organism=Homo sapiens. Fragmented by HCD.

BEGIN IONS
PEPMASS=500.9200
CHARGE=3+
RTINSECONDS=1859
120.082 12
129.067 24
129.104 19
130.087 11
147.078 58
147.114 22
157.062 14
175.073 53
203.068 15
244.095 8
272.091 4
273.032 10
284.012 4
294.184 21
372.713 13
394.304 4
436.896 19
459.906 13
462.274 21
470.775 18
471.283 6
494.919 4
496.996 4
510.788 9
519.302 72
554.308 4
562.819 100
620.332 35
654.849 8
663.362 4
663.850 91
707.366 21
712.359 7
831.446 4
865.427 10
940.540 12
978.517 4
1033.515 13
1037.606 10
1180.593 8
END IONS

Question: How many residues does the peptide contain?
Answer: Number of residues: 14.

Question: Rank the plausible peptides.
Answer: SSSDSPPRPQPAFK
P(correct): 90%

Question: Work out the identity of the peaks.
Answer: y10 2+ = 562.819 | y12 2+ = 663.850 | y9 2+ = 519.302 | a2 = 147.078 | b2 = 175.073 | y11 2+ = 620.332 | y1 = 147.114 | y2 = 294.184 | y13 2+ = 707.366 | y4 = 462.274 | y1-H2O = 129.104 | y8 2+ = 470.775 | SD internal = 203.068 | b2-H2O = 157.062 | y8 = 940.540 | imm F = 120.082 | y1-NH3 = 130.087 | y9 = 1037.606 | y9-NH3 2+ = 510.788 | b3-H2O = 244.095 | y12-H2O 2+ = 654.849 | y10-NH3 2+ = 554.308 | precursor-H2O 3+ = 494.919

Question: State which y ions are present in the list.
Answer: y1, y2, y4, y8, y9, y10, y11, y12 and y13.